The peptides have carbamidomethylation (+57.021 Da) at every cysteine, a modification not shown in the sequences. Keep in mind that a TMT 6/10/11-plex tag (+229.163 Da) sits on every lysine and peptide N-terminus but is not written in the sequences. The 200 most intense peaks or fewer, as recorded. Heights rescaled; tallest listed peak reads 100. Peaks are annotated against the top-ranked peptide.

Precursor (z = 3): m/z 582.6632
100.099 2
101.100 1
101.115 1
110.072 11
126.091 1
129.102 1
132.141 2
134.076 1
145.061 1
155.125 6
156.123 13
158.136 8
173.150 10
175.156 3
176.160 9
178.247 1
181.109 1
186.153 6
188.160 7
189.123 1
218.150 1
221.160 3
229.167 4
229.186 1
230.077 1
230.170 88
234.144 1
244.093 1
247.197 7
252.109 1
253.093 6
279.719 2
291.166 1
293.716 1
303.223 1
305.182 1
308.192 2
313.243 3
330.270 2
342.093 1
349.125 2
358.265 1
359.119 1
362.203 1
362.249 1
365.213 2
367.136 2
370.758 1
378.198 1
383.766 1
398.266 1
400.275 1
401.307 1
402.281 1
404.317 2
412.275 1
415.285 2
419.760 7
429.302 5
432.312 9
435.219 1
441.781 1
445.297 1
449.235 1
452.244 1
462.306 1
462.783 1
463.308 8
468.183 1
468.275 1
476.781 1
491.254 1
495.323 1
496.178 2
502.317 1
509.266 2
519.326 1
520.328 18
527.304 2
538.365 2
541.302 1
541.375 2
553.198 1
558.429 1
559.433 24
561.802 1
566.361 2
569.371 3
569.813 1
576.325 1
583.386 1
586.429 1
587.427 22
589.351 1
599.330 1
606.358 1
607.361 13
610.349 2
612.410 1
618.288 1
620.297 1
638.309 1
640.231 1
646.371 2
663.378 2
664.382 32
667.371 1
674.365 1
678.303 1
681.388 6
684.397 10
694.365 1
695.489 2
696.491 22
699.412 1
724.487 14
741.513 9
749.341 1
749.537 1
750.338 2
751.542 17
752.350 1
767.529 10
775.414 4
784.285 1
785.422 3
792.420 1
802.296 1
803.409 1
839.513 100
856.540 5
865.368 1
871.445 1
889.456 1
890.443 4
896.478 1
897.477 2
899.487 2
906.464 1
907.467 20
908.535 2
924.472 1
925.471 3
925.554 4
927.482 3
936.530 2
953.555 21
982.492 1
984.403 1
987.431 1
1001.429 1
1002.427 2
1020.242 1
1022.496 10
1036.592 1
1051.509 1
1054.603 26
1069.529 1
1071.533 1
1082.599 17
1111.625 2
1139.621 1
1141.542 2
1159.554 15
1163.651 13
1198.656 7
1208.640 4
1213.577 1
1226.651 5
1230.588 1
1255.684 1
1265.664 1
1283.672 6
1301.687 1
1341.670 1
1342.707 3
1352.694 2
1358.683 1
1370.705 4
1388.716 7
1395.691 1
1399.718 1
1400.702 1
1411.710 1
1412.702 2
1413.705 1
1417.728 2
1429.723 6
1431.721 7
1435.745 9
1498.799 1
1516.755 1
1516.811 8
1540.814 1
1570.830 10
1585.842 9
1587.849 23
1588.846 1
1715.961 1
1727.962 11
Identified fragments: 463.308 -> y2 +SK | 520.328 -> y3 +G | 607.361 -> y4 +S | 664.382 -> y5 +G | 907.467 -> y7 +NE | 1022.496 -> y8 +D | 1159.554 -> y9 +H | 587.427 -> b1 +K | 724.487 -> b2 +H | 839.513 -> b3 +D | 953.555 -> b4 +N | 1082.599 -> b5 +E | 1139.621 -> b6 +G | 1226.651 -> b7 +S | 1283.672 -> b8 +G | 1370.705 -> b9 +S | 358.265 -> y1-18 | 445.297 -> y2-18 | 502.317 -> y3-18 | 589.351 -> y4-18 | 646.371 -> y5-18 | 775.414 -> y6-18 | 889.456 -> y7-18 | 890.443 -> y7-17 | 1141.542 -> y9-18 | 936.530 -> b4-17 | 468.275 -> b4-18^2 | 561.802 -> b6-17^2 | 1208.640 -> b7-18 | 1265.664 -> b8-18 | 1352.694 -> b9-18 | 559.433 -> a1 | 696.491 -> a2 | 1054.603 -> a5 | 1111.625 -> a6 | 1198.656 -> a7 | 1255.684 -> a8 | 1342.707 -> a9 | 145.061 -> internal GS | 230.077 -> internal DN | 244.093 -> internal NE | 253.093 -> internal HD | 359.119 -> internal DNE | 367.136 -> internal HDN | 496.178 -> internal HDNE | 110.072 -> immonium H | 230.170 -> cleaved tag
Peptide call: KHDNEGSGSK (prob. 99%)
Modifications: only the fixed ones | Backbone bonds with an ion: 9 of 9 | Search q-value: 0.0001 | Source protein: X-ray repair cross-complementing protein 6 (XRCC6, P12956) | Location: 544-553 | Taxon: Homo sapiens | Residues the ladder does not order: none

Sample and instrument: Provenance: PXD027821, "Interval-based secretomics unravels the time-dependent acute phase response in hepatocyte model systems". The sample originates from Homo sapiens. Secretomes dried, processed by SP3, digested with trypsin/LysC, TMT-labelled, pooled, high-pH reversed-phase fractionated into 8 fractions; nanoLC C18 50 cm, DDA on Q Exactive Plus or Orbitrap Fusion Lumos. For digestion, trypsin was used.